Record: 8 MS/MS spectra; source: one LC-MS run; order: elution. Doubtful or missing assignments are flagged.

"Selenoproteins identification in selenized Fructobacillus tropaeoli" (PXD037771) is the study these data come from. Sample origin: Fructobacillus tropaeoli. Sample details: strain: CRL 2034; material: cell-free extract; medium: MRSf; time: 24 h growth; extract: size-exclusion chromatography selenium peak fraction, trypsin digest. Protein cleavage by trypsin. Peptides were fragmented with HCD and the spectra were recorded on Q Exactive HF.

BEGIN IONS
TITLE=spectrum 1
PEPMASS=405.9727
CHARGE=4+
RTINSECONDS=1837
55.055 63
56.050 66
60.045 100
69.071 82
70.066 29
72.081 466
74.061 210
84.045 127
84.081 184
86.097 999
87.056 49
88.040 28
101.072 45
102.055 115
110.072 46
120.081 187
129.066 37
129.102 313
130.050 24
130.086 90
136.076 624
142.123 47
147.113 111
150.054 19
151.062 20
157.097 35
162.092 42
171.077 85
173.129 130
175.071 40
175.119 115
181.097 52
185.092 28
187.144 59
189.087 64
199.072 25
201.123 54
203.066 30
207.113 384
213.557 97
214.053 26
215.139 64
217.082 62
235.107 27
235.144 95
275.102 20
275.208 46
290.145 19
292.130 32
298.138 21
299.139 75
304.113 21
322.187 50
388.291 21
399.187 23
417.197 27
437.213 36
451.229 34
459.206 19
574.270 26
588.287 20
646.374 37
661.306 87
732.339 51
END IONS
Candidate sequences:
1. ITDSLESTKEEIKK [90%]
Calculated monoisotopic mass: 1619.8618 Da
Error: -0.1 ppm
Order taken from the database: I1-T2, D3-S4, L5-K9
Ions assigned: 86.10 is L/I immonium, 129.10 is y1-H2O+, 74.06 is y1++, 84.08 is K-NH3 immonium, 84.05 is E-H2O immonium, 102.06 is E immonium, 147.11 is y1+, 60.05 is S immonium, 130.09 is y1-NH3+, 215.14 is b2+, 187.14 is a2+, 275.21 is y2+, 646.37 is y5+, 88.04 is D immonium, 417.20 is b4+, 399.19 is b4-H2O+, 304.11 is int(TDS), 388.29 is y3+

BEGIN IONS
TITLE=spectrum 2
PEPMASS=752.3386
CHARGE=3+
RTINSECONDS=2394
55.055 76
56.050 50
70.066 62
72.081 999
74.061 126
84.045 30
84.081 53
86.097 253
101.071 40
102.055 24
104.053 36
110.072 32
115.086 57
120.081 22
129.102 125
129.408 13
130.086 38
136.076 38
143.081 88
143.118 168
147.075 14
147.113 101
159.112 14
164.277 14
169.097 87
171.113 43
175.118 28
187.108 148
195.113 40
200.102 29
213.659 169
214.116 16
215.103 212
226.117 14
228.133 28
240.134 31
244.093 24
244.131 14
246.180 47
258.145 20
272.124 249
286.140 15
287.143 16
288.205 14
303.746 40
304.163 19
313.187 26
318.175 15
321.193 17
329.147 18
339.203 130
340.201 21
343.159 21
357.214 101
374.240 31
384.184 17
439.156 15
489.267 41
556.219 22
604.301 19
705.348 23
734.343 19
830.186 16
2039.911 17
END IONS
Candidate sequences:
1. VDGIGVMDHYTTNM[Oxidation]TDDQVK [45%]
2. VDGIGVM[Oxidation]DHYTTNMTDDQVK [45%]
Localization is not certain.
Protein's organism: Fructobacillus tropaeoli
Ions assigned for the leading candidate: 72.08 is V immonium, 86.10 is L/I immonium, 272.12 is b3+, 215.10 is b2+, 143.12 is int(GI-CO), 187.11 is a2+, 74.06 is y1++, 129.10 is y1-H2O+, 357.21 is y3-NH3+, 147.11 is y1+, 84.08 is K-NH3 immonium, 246.18 is y2+, 171.11 is int(GI), 489.27 is y4+, 101.07 is Q immonium, 130.09 is y1-NH3+, 136.08 is Y immonium, 104.05 is M immonium, 110.07 is H immonium, 374.24 is y3+, 84.05 is Q-NH3 immonium, 228.13 is int(QV), 244.09 is int(DQ), 705.35 is y6+, 343.16 is int(DQV), 604.30 is y5+, 286.14 is int(DGI), 244.13 is a3+

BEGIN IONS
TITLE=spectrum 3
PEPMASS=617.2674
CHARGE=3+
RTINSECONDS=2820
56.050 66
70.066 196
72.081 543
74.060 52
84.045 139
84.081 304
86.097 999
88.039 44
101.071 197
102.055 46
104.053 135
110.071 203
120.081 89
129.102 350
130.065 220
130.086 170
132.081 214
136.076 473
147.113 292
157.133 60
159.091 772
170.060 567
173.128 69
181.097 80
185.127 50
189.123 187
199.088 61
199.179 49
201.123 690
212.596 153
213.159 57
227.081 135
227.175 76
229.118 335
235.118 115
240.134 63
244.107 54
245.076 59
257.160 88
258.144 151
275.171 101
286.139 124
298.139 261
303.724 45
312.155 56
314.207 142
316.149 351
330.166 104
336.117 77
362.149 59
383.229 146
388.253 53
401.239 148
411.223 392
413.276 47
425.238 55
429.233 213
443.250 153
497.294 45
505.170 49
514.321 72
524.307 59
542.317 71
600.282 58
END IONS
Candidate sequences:
1. WGYDEPHEDMMALQK [90%]
Calculated monoisotopic mass: 1848.7811 Da
Error: -0.4 ppm
Protein's organism: Fructobacillus tropaeoli
Order taken from the database: W1-G2, Y3-E5, P6-A12
Ions assigned: 86.10 is L/I immonium, 159.09 is W immonium, 136.08 is Y immonium, 129.10 is y1-H2O+, 84.08 is K-NH3 immonium, 147.11 is y1+, 110.07 is H immonium, 101.07 is Q immonium, 70.07 is P immonium, 130.09 is y1-NH3+, 258.14 is y2-NH3+, 84.05 is E-H2O immonium, 104.05 is M immonium, 275.17 is y2+, 257.16 is y2-H2O+, 336.12 is int(GYD), 600.28 is y10++, 244.11 is b2+, 388.25 is y3+, 74.06 is y1++, 102.06 is E immonium, 88.04 is D immonium

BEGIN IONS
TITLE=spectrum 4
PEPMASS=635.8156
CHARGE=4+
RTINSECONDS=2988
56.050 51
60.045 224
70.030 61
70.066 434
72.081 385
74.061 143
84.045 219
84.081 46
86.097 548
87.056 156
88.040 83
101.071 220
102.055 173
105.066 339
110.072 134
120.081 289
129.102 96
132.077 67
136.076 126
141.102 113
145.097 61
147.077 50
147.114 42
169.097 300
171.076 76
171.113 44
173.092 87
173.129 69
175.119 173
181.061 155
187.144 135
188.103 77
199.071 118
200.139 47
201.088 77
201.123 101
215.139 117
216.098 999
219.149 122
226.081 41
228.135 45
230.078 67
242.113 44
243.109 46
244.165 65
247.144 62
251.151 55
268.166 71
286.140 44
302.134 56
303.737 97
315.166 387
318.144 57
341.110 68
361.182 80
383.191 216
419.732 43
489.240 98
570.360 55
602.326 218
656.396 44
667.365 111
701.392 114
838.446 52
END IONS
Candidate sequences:
1. SQVFSTAEDNQPAVDIHVLQGER [90%]
Calculated monoisotopic mass: 2539.2303 Da
Error: +1.2 ppm
Protein's organism: Fructobacillus tropaeoli
Order taken from the database: S1-Q2, F4-Q11, P12-I16, G21-E22
Ions assigned: 216.10 is b2+, 86.10 is L/I immonium, 70.07 is P immonium, 315.17 is b3+, 72.08 is V immonium, 169.10 is int(PA), 120.08 is F immonium, 60.05 is a1+, 101.07 is Q immonium, 84.05 is E-H2O immonium, 602.33 is y5+, 383.19 is int(PAVD), 102.06 is E immonium, 175.12 is y1+, 87.06 is N immonium, 74.06 is T immonium, 110.07 is H immonium, 219.15 is int(VF-CO), 199.07 is b2-NH3+, 701.39 is y6+, 141.10 is int(PA-CO), 667.37 is y12++, 489.24 is y4+, 173.09 is int(TA), 88.04 is D immonium, 361.18 is y3+, 188.10 is a2+, 201.09 is int(AE), 268.17 is int(PAV), 230.08 is int(DN), 247.14 is int(VF), 145.10 is int(TA-CO), 302.13 is int(TAE), 251.15 is int(IH), 838.45 is y7+, 200.14 is int(QV-CO), 243.11 is int(NQ), 228.14 is int(QV), 286.14 is int(AVD), 171.11 is int(AV), 419.73 is y7++

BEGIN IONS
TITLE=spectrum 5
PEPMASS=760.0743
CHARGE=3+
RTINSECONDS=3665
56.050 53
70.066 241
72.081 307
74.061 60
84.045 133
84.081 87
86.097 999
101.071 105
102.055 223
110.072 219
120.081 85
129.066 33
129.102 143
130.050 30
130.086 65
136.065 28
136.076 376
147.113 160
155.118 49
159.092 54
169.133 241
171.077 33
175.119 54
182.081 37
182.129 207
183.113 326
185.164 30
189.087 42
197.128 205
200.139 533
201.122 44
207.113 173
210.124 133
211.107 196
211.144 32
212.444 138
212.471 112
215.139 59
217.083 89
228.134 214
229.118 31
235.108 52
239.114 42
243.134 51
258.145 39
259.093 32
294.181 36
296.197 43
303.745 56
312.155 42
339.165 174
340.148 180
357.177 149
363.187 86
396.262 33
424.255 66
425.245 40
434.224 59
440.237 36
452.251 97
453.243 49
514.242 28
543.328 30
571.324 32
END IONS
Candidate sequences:
1. QVELPVVGAFHTPLLNEASEK [90%]
Calculated monoisotopic mass: 2277.2005 Da
Error: +0.3 ppm
Order taken from the database: Q1-V2, L4-E17, S19-E20
Ions assigned: 86.10 is L/I immonium, 200.14 is a2+, 72.08 is V immonium, 70.07 is P immonium, 169.13 is int(PV-CO), 102.06 is E immonium, 110.07 is H immonium, 228.13 is b2+, 197.13 is int(PV), 211.11 is b2-NH3+, 340.15 is b3-NH3+, 147.11 is y1+, 357.18 is b3+, 129.10 is y1-H2O+, 84.05 is E-H2O immonium, 210.12 is b2-H2O+, 101.07 is a1+, 217.08 is int(SE), 84.08 is K-NH3 immonium, 363.19 is y3+, 120.08 is F immonium, 424.26 is int(PVVGA), 130.09 is y1-NH3+, 74.06 is y1++, 215.14 is int(EL-CO), 434.22 is y4+, 243.13 is int(EL), 201.12 is int(VE-CO), 296.20 is int(PVV), 189.09 is int(SE-CO), 239.11 is int(HT), 258.15 is y2-H2O+, 129.07 is int(GA), 571.32 is int(PVVGAF), 211.14 is int(LP), 229.12 is int(VE)

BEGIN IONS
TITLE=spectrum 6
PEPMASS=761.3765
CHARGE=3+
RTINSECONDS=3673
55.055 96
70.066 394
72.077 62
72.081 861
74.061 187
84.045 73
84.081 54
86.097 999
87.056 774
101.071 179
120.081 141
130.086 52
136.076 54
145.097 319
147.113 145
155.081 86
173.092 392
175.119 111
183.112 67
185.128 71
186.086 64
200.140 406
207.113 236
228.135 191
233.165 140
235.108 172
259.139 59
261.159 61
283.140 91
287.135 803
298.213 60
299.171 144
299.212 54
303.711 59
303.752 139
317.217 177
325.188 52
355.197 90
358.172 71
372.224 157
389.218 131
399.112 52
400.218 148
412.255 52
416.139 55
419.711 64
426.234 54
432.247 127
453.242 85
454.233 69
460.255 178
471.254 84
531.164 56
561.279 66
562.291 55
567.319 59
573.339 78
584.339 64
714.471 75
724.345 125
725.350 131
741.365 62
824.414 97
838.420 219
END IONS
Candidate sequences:
1. FLQAIEDGDQDVLPGQFYAR [90%]
Calculated monoisotopic mass: 2281.1015 Da
Error: +2.7 ppm
Protein's organism: Fructobacillus tropaeoli
Order taken from the database: F1-L2, E6-L13, G15-A19
Ions assigned: 86.10 is L/I immonium, 72.08 is V immonium, 70.07 is P immonium, 838.42 is y7+, 101.07 is Q immonium, 460.26 is b4+, 120.08 is F immonium, 233.17 is a2+, 389.22 is b3+, 724.35 is y6-NH3+, 175.12 is y1+, 283.14 is int(PGQ), 573.34 is b5+, 84.05 is E-H2O immonium, 419.71 is y7++, 741.37 is y6+, 261.16 is b2+, 416.14 is int(DGDQ), 136.08 is Y immonium
Likely co-fragmented peptide: TANIALLVYEDGIK [z=2] - 147.11 is y1+, 173.09 is b2+, 287.14 is b3+, 317.22 is y3+, 400.22 is b4+, 432.25 is y4+, 471.25 is b5+, 584.34 is b6+

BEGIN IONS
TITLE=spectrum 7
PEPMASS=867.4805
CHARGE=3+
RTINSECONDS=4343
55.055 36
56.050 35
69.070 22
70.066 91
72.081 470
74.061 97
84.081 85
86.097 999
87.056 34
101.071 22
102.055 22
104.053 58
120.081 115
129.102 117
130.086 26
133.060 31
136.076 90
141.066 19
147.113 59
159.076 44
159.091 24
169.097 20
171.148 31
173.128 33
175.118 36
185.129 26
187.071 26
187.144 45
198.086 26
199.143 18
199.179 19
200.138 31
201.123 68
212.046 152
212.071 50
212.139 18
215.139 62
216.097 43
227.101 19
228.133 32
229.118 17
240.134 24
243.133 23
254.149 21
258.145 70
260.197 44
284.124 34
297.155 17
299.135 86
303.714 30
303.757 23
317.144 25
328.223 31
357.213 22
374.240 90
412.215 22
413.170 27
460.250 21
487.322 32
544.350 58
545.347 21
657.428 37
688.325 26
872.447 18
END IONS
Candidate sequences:
1. KAMLEDIAILTGGTVVTDDLGLNLK [90%]
Calculated monoisotopic mass: 2599.4143 Da
Error: +2.1 ppm
Protein's organism: Fructobacillus tropaeoli
Order taken from the database: K1-A2, M3-D6, I7-A8, I9-D19
Ions assigned: 86.10 is L/I immonium, 72.08 is V immonium, 129.10 is y1-H2O+, 74.06 is y1++, 374.24 is y3+, 84.08 is K-NH3 immonium, 258.15 is int(GTV), 201.12 is int(TV), 215.14 is int(LT), 147.11 is y1+, 104.05 is M immonium, 544.35 is y5+, 187.14 is int(LT-CO), 159.08 is int(TG), 260.20 is y2+, 216.10 is int(TGG), 657.43 is y6+, 87.06 is N immonium, 173.13 is int(TV-CO), 228.13 is int(LN), 487.32 is y4+, 328.22 is int(ILT), 171.15 is int(VV-CO), 200.14 is b2+, 130.09 is y1-NH3+, 185.13 is int(IA), 688.33 is b6+, 198.09 is int(TGG-H2O), 317.14 is int(TGGT), 240.13 is int(GTV-H2O), 243.13 is int(LE), 102.06 is E immonium, 357.21 is y3-NH3+, 141.07 is int(TG-H2O), 872.45 is b8+, 199.14 is int(VV), 229.12 is int(DI)

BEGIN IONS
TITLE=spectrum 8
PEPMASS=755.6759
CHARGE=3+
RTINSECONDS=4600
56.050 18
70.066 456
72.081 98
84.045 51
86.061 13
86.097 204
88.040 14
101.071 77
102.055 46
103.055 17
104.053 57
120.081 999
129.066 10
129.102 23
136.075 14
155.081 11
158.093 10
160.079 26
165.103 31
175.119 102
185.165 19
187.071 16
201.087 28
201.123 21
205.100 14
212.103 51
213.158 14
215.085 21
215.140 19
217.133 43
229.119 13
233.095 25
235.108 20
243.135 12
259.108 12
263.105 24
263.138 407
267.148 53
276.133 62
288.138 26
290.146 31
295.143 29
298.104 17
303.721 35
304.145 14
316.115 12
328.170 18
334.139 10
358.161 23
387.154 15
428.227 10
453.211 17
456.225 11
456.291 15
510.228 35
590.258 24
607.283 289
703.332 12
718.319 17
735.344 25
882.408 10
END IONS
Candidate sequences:
1. MTLEDLAEADFFFQPGYDR [99%]
Calculated monoisotopic mass: 2264.0096 Da
Error: -1.6 ppm
Order taken from the database: M1-T2, L3-L6, A7-F12
Ions assigned: 120.08 is F immonium, 70.07 is P immonium, 607.28 is y5+, 86.10 is L/I immonium, 175.12 is y1+, 101.07 is Q immonium, 276.13 is int(FQ), 104.05 is M immonium, 84.05 is E-H2O immonium, 102.06 is E immonium, 510.23 is y4+, 290.15 is y2+, 295.14 is y5-H2O++, 201.09 is int(AE), 233.10 is b2+, 735.34 is y6+, 263.11 is int(DF), 358.16 is int(LED), 201.12 is int(DL-CO), 215.09 is b2-H2O+, 235.11 is int(DF-CO), 215.14 is int(TL), 328.17 is b3-H2O+, 718.32 is y6-NH3+, 298.10 is int(EAD-H2O), 453.21 is y3+, 187.07 is int(AD), 387.15 is int(AEAD), 205.10 is a2+, 136.08 is Y immonium, 304.15 is y5++, 88.04 is D immonium, 229.12 is int(DL), 316.12 is int(EAD), 243.14 is int(LE), 703.33 is b6+, 155.08 is int(PG), 334.14 is int(ADF), 882.41 is y7+, 158.09 is y1-NH3+